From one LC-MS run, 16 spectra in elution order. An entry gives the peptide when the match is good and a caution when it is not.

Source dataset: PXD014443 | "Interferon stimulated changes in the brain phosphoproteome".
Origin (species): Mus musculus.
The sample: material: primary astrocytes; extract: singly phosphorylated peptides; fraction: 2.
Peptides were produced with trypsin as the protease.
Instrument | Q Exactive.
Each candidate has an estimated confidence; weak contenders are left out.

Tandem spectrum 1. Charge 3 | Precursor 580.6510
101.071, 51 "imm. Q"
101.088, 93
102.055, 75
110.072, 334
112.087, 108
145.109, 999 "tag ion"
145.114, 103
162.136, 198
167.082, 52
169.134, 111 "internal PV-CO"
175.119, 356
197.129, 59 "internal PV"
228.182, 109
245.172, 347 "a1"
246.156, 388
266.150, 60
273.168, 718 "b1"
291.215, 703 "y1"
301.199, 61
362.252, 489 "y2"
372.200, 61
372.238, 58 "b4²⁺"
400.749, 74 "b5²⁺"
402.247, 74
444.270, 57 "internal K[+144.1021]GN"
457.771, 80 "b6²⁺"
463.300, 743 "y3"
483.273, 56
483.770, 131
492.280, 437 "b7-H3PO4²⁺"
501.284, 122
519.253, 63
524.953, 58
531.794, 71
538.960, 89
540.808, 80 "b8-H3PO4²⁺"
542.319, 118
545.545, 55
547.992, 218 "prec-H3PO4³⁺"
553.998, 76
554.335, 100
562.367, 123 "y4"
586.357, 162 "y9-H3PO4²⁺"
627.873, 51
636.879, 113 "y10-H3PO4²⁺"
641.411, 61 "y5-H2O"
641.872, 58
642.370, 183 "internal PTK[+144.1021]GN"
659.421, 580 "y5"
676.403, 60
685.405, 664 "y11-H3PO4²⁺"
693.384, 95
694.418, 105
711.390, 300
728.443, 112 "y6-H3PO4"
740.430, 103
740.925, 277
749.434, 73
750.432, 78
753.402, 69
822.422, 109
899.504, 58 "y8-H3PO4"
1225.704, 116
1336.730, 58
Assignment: [+144.1021]-QPTK[+144.1021]GNS[+79.9663]PVTAK[+144.1021], 99%
Modified residues: an iTRAQ 4-plex tag on the N-terminus, an iTRAQ 4-plex tag on K4, phosphorylation on S7 and an iTRAQ 4-plex tag on K12 | Calculated mass: 1738.9344 Da

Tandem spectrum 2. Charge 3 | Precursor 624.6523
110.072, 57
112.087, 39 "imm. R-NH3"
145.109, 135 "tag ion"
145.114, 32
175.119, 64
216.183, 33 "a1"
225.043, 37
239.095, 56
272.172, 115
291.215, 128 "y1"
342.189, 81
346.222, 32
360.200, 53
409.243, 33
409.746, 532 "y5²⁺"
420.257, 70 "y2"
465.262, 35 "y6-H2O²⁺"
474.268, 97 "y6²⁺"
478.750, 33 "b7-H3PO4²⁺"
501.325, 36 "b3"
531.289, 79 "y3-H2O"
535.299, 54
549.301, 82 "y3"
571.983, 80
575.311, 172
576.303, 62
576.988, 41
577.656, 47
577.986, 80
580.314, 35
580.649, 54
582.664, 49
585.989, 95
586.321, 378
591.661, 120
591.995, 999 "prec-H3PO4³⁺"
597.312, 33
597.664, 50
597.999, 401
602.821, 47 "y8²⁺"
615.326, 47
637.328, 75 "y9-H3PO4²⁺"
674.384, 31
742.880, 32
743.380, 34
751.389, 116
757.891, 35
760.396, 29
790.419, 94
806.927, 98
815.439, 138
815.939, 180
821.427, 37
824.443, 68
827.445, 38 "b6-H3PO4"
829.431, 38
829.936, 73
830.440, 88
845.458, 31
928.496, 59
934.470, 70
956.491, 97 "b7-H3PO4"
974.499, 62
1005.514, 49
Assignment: [+144.1021]-VTRS[+79.9663]QEELREEK[+144.1021], 98%
Modified residues: an iTRAQ 4-plex tag on the N-terminus, phosphorylation on S4 and an iTRAQ 4-plex tag on K12 | Calculated mass: 1870.9393 Da

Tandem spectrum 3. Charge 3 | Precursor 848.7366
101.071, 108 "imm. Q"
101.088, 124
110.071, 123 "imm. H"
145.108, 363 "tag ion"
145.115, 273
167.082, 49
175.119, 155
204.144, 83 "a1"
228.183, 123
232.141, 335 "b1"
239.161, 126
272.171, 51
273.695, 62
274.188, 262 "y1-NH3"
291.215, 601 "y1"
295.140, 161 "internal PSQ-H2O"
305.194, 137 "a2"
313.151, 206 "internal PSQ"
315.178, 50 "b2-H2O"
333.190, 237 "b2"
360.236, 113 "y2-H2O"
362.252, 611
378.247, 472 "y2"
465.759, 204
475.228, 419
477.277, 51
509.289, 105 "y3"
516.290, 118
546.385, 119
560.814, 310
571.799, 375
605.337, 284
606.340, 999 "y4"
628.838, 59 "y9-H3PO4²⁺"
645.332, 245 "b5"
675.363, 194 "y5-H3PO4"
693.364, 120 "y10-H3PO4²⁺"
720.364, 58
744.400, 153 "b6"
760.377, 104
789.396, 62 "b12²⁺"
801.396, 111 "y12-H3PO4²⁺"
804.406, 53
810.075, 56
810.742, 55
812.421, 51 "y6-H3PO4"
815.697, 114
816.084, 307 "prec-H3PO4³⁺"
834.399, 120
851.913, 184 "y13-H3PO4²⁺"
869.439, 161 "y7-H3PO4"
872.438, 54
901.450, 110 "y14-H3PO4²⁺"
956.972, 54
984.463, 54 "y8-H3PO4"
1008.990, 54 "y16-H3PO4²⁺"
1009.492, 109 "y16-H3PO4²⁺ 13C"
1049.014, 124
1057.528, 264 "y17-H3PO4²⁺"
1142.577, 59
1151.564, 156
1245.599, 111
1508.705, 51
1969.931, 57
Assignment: [+144.1021]-STPSQVTSEEK[+144.1021]DGHS[+79.9663]PMSK[+144.1021], 99%
Modified residues: an iTRAQ 4-plex tag on the N-terminus, an iTRAQ 4-plex tag on K11, phosphorylation on S15 and an iTRAQ 4-plex tag on K19 | Calculated mass: 2543.1940 Da

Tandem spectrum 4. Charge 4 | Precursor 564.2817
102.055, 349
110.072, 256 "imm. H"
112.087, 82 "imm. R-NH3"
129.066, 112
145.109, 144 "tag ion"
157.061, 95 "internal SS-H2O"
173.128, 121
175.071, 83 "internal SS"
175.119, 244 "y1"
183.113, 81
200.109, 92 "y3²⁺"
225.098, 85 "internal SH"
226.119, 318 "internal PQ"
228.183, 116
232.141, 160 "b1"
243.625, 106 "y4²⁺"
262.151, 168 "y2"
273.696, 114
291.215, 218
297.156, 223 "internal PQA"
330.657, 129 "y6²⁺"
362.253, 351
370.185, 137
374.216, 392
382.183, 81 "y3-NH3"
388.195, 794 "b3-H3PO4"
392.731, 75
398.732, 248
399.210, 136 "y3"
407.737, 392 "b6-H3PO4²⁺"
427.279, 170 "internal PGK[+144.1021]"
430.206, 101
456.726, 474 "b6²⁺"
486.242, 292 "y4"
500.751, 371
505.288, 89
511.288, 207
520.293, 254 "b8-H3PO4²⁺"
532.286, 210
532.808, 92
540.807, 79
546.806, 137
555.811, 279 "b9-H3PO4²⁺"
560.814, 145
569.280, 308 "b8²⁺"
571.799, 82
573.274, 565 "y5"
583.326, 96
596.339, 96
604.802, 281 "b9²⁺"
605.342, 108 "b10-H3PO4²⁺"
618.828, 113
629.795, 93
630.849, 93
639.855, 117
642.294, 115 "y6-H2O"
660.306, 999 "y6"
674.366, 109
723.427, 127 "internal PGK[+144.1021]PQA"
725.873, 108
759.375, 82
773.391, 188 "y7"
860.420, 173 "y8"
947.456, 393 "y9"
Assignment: [+144.1021]-SSS[+79.9663]PGK[+144.1021]PQAVSSLSSSHSR, 70%; or [+144.1021]-SS[+79.9663]SPGK[+144.1021]PQAVSSLSSSHSR, 30%
These differ only in where the modification sits.

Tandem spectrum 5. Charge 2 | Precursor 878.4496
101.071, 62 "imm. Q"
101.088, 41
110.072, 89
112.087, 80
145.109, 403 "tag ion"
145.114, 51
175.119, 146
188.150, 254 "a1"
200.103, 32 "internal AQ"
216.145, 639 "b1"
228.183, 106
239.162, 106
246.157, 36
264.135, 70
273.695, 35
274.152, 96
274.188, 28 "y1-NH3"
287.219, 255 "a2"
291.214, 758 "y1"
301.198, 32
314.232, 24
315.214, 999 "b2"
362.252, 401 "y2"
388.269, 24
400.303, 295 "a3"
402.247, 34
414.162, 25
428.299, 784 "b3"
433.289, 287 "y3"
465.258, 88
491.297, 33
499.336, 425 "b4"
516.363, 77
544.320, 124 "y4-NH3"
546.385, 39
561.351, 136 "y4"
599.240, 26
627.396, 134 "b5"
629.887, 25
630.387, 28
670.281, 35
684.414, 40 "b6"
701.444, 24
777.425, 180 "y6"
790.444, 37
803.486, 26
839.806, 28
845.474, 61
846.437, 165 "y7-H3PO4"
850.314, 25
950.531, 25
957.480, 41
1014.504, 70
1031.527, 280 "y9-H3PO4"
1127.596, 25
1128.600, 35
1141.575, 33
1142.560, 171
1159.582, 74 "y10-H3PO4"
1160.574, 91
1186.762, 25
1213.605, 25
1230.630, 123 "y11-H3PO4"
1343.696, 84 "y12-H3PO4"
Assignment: [+144.1021]-AVLAQGQS[+79.9663]SEQAAK[+144.1021], 98%
Modified residues: an iTRAQ 4-plex tag on the N-terminus, phosphorylation on S8 and an iTRAQ 4-plex tag on K14 | Calculated mass: 1754.8808 Da

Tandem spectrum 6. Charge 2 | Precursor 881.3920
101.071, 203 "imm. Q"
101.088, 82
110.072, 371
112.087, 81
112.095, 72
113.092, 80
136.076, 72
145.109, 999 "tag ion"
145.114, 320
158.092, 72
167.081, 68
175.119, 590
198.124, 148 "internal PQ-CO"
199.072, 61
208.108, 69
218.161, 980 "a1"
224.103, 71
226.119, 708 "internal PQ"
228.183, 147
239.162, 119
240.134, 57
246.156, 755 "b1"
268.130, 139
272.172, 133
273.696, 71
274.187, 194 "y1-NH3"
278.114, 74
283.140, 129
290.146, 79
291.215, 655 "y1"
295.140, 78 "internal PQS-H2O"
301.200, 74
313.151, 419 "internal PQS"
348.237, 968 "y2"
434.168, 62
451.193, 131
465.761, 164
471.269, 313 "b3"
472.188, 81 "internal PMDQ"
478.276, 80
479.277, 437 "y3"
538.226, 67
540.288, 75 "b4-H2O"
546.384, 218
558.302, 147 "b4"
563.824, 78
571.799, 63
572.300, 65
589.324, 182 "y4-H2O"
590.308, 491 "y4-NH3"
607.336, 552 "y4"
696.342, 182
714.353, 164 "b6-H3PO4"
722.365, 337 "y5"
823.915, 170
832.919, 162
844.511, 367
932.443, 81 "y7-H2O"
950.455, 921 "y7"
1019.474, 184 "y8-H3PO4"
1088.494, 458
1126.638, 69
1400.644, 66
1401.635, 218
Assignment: [+144.1021]-TPQSSS[+79.9663]PMDQMGK[+144.1021], 85%; or [+144.1021]-TPQSS[+79.9663]SPMDQMGK[+144.1021], 10%
These differ only in where the modification sits.
Modified residues: an iTRAQ 4-plex tag on the N-terminus, phosphorylation on S6 and an iTRAQ 4-plex tag on K13 | Calculated mass: 1760.7718 Da

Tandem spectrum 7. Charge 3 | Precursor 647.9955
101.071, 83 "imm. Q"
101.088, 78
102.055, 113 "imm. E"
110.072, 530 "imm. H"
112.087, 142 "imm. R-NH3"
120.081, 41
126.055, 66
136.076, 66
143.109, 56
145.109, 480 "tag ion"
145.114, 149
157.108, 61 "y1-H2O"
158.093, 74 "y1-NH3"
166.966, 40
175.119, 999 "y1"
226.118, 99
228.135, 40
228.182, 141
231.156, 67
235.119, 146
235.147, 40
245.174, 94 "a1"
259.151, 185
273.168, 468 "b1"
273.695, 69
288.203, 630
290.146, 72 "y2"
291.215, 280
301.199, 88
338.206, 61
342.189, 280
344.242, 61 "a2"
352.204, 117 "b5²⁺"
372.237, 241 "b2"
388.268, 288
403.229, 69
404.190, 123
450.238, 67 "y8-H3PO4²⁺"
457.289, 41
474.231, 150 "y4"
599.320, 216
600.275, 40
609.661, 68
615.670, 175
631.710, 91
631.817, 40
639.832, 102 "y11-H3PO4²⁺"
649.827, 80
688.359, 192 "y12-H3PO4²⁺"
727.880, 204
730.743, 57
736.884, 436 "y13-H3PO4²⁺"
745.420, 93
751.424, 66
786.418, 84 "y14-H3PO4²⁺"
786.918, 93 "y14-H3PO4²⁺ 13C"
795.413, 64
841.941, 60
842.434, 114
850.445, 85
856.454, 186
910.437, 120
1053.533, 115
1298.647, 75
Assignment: [+144.1021]-QVPPHIELSRS[+79.9663]PSDR, 80%; or [+144.1021]-QVPPHIELS[+79.9663]RSPSDR, 15%
These differ only in where the modification sits.

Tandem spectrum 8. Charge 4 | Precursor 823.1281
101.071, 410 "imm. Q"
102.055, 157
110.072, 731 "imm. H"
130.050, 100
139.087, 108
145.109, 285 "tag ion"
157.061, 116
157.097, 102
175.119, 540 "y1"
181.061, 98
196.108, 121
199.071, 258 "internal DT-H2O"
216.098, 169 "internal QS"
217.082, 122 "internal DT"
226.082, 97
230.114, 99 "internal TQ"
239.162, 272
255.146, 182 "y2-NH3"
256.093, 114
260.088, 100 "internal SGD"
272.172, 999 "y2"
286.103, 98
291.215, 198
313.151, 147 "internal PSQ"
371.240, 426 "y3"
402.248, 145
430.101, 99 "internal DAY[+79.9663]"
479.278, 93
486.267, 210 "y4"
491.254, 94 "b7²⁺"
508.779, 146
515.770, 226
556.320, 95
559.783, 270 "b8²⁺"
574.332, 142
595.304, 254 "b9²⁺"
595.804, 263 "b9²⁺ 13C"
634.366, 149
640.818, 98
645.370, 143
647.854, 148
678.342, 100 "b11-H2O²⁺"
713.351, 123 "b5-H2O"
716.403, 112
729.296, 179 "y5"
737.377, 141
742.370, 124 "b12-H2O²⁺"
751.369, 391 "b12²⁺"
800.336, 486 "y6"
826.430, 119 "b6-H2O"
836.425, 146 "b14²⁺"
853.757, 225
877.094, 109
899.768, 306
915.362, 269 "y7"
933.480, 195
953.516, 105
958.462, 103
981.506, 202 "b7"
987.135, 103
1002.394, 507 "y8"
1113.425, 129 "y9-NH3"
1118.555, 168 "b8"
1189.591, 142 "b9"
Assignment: [+144.1021]-HQSFSLHHAPSQLGQSGDTQSDAY[+79.9663]DVPR, 90%
Modified residues: an iTRAQ 4-plex tag on the N-terminus and phosphorylation on Y24 | Calculated mass: 3288.4707 Da

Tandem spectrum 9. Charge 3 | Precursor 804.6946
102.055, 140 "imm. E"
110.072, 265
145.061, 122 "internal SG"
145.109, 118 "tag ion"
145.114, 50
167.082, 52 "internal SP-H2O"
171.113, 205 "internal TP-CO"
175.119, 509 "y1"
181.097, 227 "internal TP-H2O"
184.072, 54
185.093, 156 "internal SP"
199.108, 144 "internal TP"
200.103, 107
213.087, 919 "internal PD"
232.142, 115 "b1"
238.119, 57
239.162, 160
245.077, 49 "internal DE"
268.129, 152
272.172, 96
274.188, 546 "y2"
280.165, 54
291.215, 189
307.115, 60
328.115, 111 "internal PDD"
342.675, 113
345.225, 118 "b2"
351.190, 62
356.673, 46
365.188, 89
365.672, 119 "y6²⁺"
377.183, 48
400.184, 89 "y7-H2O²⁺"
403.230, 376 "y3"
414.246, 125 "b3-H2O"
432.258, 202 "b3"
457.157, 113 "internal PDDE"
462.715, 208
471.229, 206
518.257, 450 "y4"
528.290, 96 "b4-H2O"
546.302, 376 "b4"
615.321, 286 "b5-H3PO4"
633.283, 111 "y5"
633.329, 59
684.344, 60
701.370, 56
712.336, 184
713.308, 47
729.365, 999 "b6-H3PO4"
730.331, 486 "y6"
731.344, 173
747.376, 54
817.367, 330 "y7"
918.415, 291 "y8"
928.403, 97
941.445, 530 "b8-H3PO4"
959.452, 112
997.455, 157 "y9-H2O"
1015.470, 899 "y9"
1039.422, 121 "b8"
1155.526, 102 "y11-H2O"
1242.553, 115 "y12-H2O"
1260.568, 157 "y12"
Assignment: [+144.1021]-SLSNS[+79.9663]NPDISGTPTSPDDEVR, 90%
Modified residues: an iTRAQ 4-plex tag on the N-terminus and phosphorylation on S5 | Calculated mass: 2411.0611 Da

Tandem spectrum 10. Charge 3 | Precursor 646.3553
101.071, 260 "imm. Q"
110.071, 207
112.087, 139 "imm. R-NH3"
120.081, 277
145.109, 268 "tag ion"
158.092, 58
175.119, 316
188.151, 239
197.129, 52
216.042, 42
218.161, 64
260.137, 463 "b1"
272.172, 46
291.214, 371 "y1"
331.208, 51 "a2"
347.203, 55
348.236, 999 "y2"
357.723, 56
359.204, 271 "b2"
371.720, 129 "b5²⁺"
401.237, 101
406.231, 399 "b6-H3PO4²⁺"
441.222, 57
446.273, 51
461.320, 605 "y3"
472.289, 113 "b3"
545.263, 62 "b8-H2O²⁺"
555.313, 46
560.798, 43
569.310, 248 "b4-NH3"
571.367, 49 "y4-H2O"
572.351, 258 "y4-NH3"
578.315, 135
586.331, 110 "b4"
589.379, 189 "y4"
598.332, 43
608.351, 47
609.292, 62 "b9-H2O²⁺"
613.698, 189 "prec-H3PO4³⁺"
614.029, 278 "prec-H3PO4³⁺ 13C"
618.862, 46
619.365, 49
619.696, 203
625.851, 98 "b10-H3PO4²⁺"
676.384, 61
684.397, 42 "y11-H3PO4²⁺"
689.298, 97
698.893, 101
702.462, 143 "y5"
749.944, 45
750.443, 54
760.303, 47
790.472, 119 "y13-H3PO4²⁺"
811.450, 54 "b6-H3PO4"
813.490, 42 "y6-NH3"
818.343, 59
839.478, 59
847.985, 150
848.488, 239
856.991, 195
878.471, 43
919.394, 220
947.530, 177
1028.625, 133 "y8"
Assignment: [+144.1021]-DVINRS[+79.9663]PTQLQLGK[+144.1021], 99%
Modified residues: an iTRAQ 4-plex tag on the N-terminus, phosphorylation on S6 and an iTRAQ 4-plex tag on K14 | Calculated mass: 1936.0387 Da

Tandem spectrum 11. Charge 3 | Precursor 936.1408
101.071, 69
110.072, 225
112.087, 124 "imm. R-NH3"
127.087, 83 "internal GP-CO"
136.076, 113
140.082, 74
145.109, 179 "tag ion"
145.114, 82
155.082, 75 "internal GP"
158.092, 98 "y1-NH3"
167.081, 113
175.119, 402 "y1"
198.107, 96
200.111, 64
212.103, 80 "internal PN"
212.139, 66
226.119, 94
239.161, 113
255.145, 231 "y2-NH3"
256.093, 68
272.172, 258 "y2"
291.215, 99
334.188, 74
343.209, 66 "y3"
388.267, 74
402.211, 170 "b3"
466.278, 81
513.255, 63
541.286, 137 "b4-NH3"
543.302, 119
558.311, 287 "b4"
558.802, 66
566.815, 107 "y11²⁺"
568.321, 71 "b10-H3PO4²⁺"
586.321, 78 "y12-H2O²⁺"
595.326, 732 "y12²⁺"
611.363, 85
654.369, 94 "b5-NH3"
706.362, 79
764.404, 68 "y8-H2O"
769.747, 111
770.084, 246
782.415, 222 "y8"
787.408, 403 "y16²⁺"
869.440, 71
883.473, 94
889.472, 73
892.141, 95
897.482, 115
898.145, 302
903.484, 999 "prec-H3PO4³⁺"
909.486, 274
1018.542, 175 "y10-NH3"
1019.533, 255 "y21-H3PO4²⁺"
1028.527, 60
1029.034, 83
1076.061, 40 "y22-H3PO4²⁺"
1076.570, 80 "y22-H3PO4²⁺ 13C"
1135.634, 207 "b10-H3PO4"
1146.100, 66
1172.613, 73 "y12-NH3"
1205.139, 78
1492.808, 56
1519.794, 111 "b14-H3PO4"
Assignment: [+144.1021]-AADRLPNLAS[+79.9663]PSAEGPPRPSPGTAPR, 90%
Modified residues: an iTRAQ 4-plex tag on the N-terminus and phosphorylation on S10 | Calculated mass: 2805.4045 Da

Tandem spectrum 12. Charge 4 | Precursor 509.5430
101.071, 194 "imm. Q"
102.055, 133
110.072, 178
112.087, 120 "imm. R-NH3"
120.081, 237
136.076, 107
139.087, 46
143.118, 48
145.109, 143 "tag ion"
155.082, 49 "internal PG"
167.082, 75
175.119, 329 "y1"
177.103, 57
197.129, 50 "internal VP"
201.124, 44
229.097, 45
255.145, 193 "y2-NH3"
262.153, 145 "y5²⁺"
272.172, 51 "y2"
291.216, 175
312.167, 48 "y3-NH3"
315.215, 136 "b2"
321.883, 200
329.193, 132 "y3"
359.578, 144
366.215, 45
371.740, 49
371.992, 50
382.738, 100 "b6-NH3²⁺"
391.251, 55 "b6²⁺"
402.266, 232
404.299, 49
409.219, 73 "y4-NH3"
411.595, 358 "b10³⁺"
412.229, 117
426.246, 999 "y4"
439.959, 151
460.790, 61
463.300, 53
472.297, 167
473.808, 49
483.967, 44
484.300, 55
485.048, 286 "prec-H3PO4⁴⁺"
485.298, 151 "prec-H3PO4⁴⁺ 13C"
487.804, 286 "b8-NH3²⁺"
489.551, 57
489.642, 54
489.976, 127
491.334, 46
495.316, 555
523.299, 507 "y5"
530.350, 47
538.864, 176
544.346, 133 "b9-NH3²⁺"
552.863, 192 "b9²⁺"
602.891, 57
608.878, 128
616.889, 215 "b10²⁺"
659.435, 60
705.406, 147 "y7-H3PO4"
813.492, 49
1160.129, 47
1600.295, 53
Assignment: [+144.1021]-AVPGRRPILQLS[+79.9663]PPGPR, 99%
Modified residues: an iTRAQ 4-plex tag on the N-terminus and phosphorylation on S12 | Calculated mass: 2034.1374 Da

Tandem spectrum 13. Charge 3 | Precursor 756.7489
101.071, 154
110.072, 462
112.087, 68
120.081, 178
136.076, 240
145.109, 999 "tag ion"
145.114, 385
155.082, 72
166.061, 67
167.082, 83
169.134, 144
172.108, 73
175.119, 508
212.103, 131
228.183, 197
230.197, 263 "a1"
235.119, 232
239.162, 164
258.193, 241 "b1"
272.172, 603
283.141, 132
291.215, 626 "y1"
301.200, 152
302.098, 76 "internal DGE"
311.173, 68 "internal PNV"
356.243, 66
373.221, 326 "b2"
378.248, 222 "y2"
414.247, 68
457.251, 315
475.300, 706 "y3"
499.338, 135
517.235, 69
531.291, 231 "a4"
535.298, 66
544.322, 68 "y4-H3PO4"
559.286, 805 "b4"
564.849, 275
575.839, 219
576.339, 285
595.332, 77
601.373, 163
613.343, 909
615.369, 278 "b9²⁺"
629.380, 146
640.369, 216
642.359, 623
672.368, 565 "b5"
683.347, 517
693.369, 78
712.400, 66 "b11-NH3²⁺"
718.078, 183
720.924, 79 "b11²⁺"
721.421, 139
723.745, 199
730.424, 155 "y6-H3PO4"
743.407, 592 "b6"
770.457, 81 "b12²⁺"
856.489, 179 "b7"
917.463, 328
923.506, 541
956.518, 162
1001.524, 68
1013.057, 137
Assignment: [+144.1021]-LDGELAITK[+144.1021]PNVSS[+79.9663]PSK[+144.1021], 95%; or [+144.1021]-LDGELAITK[+144.1021]PNVS[+79.9663]SPSK[+144.1021], 5%
These differ only in where the modification sits.
Modified residues: an iTRAQ 4-plex tag on the N-terminus, an iTRAQ 4-plex tag on K9, phosphorylation on S14 and an iTRAQ 4-plex tag on K17 | Calculated mass: 2267.2139 Da

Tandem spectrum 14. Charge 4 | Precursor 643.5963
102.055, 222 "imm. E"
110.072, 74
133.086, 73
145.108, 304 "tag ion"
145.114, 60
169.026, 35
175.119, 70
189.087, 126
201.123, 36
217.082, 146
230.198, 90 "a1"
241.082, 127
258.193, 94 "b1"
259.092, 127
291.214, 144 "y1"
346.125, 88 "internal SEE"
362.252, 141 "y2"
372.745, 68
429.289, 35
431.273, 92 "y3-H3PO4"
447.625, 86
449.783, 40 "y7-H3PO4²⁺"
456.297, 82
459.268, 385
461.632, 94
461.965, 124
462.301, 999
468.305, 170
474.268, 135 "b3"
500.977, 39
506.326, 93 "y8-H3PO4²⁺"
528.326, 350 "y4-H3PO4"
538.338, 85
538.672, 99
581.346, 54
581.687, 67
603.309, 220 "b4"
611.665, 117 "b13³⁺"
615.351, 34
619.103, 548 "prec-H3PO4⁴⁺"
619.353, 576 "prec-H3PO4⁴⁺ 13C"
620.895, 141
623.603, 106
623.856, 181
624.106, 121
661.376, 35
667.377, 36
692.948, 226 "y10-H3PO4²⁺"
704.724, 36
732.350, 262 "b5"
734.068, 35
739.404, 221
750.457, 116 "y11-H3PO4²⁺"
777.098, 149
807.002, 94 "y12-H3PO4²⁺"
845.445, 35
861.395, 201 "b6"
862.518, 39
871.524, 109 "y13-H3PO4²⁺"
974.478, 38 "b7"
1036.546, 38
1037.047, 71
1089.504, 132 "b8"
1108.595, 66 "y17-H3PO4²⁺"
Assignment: [+144.1021]-ISEEEELDTK[+144.1021]LTRIPS[+79.9663]AK[+144.1021], 98%
Modified residues: an iTRAQ 4-plex tag on the N-terminus, an iTRAQ 4-plex tag on K10, phosphorylation on S16 and an iTRAQ 4-plex tag on K18 | Calculated mass: 2570.3570 Da

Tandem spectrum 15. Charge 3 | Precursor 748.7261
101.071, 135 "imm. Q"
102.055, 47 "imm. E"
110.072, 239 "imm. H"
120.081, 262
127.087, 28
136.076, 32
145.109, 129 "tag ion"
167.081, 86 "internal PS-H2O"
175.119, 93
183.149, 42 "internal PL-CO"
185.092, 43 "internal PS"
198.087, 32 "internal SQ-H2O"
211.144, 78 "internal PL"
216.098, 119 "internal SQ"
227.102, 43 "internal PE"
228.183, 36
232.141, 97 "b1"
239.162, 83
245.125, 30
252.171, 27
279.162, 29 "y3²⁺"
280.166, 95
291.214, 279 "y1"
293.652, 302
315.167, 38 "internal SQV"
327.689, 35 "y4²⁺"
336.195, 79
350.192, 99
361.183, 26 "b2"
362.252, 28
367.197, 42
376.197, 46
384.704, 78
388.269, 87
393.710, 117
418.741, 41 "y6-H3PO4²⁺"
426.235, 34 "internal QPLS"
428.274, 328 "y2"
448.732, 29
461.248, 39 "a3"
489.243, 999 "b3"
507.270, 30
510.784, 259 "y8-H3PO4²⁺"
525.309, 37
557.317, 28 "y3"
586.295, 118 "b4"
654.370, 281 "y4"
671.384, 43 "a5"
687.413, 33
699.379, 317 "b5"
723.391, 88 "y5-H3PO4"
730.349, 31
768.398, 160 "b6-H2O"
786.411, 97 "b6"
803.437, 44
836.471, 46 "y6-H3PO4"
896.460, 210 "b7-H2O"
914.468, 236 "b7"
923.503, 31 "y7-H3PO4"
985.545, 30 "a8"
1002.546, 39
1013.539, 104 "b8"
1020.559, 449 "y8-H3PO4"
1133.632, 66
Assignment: [+144.1021]-SEQPLSQVLPSLS[+79.9663]PEHK[+144.1021], 99%
Modified residues: an iTRAQ 4-plex tag on the N-terminus, phosphorylation on S13 and an iTRAQ 4-plex tag on K17 | Calculated mass: 2243.1442 Da

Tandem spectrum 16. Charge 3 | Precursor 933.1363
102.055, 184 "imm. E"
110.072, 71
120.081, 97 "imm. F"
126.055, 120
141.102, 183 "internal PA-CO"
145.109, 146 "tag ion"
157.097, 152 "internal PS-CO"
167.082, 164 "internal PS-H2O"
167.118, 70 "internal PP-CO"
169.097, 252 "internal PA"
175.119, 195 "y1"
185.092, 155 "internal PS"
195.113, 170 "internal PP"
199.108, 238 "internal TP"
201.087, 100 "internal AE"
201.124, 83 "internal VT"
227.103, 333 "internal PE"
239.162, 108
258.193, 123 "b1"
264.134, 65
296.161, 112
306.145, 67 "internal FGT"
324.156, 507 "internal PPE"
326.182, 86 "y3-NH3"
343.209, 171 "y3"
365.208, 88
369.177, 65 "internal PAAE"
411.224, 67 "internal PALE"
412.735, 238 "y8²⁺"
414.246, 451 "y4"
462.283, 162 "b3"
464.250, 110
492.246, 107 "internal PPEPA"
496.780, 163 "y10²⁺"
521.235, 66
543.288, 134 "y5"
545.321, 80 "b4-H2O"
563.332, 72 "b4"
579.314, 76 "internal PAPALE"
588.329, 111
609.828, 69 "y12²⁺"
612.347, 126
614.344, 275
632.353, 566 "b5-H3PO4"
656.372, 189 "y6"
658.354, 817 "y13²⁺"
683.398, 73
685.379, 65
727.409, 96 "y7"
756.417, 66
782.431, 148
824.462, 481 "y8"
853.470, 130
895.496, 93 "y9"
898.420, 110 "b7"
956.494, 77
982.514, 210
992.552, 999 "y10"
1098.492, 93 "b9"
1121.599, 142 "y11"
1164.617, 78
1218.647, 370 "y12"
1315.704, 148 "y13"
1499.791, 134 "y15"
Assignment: [+144.1021]-LFGTS[+79.9663]PAAEVTPSPPEPAPALEAPAR, 98%
Modified residues: an iTRAQ 4-plex tag on the N-terminus and phosphorylation on S5 | Calculated mass: 2796.3857 Da